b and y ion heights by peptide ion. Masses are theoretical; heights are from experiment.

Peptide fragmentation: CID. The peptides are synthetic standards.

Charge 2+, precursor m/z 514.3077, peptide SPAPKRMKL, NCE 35
185.09 = 8 b2
256.13 = 14 b3
260.20 = 2 y2
338.22 = 3 y5^2
353.18 = 2 b4
384.71 = 3 b7^2
386.75 = 25 y6^2
391.24 = 2 y3
422.27 = 62 y7^2
448.76 = 100 b8^2
470.79 = 21 y8^2
481.28 = 2 b5
547.34 = 5 y4
637.38 = 2 b6
675.43 = 2 y5
768.42 = 4 b7
772.49 = 54 y6
843.52 = 11 y7

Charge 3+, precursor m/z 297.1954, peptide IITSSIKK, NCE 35
227.18 = 14 b2
332.21 = 100 y6^2
388.75 = 42 y7^2
475.32 = 2 y4

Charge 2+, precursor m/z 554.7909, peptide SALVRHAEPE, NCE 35
245.11 = 48 y2
272.16 = 3 b3
368.22 = 2 b7^2
371.23 = 1 b4
374.16 = 3 y3
419.21 = 3 y7^2
432.74 = 12 b8^2
475.76 = 10 y8^2
481.26 = 13 b9^2
511.27 = 2 y9^2
527.33 = 8 b5
582.25 = 3 y5
664.39 = 4 b6
735.43 = 14 b7
738.35 = 9 y6
837.42 = 5 y7
864.47 = 100 b8
950.51 = 2 y8

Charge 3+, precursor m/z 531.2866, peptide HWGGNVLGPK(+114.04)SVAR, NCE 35
173.12 = 1 y3^2
175.12 = 4 y1
246.16 = 4 y2
276.62 = 1 b5^2
324.15 = 10 b2
326.15 = 7 b6^2
337.70 = 3 y5^2
345.22 = 4 y3
381.17 = 1 b3
382.70 = 8 b7^2
386.23 = 66 y6^2
411.21 = 6 b8^2
414.74 = 100 y7^2
432.26 = 21 y4
438.19 = 4 b4
459.73 = 4 b9^2
471.28 = 26 y8^2
520.81 = 4 y9^2
552.23 = 20 b5
577.84 = 3 y10^2
580.80 = 2 b10^2
606.35 = 2 y11^2
624.32 = 7 b11^2
634.86 = 16 y12^2
651.30 = 64 b6
673.85 = 11 b12^2
674.39 = 9 y5
709.37 = 5 b13^2
727.90 = 29 y13^2
764.38 = 42 b7
771.45 = 24 y6
821.41 = 19 b8
828.47 = 62 y7
941.55 = 6 y8

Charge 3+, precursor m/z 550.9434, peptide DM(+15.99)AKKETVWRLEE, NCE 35
263.07 = 9 b2
277.10 = 1 y2
334.11 = 4 b3
360.17 = 5 b6^2
366.69 = 3 y5^2
390.19 = 2 y3
410.70 = 9 b7^2
416.22 = 4 y6^2
460.23 = 11 b8^2
462.20 = 2 b4
466.75 = 1 y7^2
531.27 = 2 y8^2
546.29 = 2 y4
590.30 = 5 b5
595.31 = 9 y9^2
631.32 = 9 b10^2
659.36 = 8 y10^2
687.86 = 9 b11^2
694.88 = 62 y11^2
719.34 = 5 b6
732.37 = 100 y5
752.38 = 44 b12^2
768.40 = 1 y12^2
820.39 = 2 b7
831.44 = 16 y6
919.46 = 1 b8
932.48 = 7 y7
1061.53 = 2 y8

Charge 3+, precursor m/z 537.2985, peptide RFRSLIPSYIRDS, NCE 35
230.64 = 13 b3^2
274.16 = 17 b4^2
330.70 = 22 b5^2
387.24 = 30 b6^2
419.21 = 52 y7^2
435.77 = 4 b7^2
475.75 = 9 y8^2
479.29 = 22 b8^2
490.26 = 17 y4
547.31 = 26 b4
560.82 = 52 b9^2
617.36 = 48 b10^2
653.33 = 26 y5
653.86 = 9 y11^2
727.39 = 22 y12^2
740.36 = 35 y6
773.48 = 9 b6
837.41 = 100 y7
950.49 = 4 y8
1063.58 = 4 y9

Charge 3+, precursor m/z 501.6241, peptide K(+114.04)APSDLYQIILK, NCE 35
147.11 = 7 y1
187.14 = 1 y3^2
243.69 = 5 y4^2
260.20 = 27 y2
307.72 = 6 y5^2
314.18 = 13 b2
363.69 = 25 b6^2
373.28 = 18 y3
389.25 = 57 y6^2
411.24 = 6 b3
445.22 = 65 b7^2
486.36 = 53 y4
509.25 = 8 b8^2
546.82 = 3 y9^2
565.80 = 42 b9^2
595.34 = 42 y10^2
613.29 = 48 b5
614.42 = 95 y5
622.34 = 84 b10^2
630.86 = 25 y11^2
678.88 = 100 b11^2
726.38 = 47 b6
777.49 = 46 y6
889.44 = 5 b7
890.57 = 4 y7
1017.50 = 1 b8
1130.58 = 1 b9

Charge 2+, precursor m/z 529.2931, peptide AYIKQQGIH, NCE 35
156.08 = 27 y1
227.62 = 3 y4^2
235.11 = 45 b2
269.16 = 6 y2
302.68 = 6 b5^2
326.18 = 17 y3
348.19 = 14 b3
355.70 = 23 y6^2
412.24 = 100 y7^2
451.76 = 4 b8^2
454.24 = 13 y4
476.29 = 8 b4
493.77 = 25 y8^2
582.30 = 23 y5
604.35 = 13 b5
710.39 = 77 y6
732.40 = 14 b6
789.43 = 6 b7
823.48 = 45 y7
902.51 = 58 b8